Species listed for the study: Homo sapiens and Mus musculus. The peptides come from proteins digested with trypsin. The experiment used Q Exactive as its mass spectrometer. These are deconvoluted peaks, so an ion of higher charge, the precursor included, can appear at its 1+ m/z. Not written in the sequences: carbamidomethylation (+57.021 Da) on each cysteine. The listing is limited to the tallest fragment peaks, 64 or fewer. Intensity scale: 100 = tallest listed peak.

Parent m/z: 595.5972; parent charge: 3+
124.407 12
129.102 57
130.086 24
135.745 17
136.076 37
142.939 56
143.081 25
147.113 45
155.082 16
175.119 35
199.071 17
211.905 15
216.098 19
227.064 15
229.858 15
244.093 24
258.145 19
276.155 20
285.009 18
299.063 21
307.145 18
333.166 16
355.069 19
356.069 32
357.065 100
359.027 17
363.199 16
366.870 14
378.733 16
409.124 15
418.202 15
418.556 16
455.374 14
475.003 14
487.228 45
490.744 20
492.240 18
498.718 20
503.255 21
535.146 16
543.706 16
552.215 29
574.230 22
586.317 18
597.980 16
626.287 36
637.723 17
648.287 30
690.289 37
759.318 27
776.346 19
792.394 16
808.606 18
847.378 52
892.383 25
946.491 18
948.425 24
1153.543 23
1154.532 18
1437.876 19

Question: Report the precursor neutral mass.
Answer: (m/z − 1.00728) × 3 = 1783.770 Da.

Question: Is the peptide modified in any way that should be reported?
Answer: Modified: yes (oxidation on M3).

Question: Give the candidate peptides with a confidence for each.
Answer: ERM(+15.99)EQFTAQNEEEK - confident

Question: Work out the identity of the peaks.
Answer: {"y1-H2O+": 129.102, "y1-NH3+": 130.086, "y1+": 147.113, "y2-H2O+": 258.145, "y2+": 276.155, "int(M(+15.99)EQF)": 552.215, "b10++": 626.287, "y5+": 648.287, "b5+": 690.289, "y6-NH3+": 759.318, "y6+": 776.346, "y7+": 847.378, "y8+": 948.425}

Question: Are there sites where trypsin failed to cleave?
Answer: Missed sites: 1, after R2.

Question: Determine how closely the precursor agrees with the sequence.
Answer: Computed m/z 595.5967, giving +0.8 ppm error.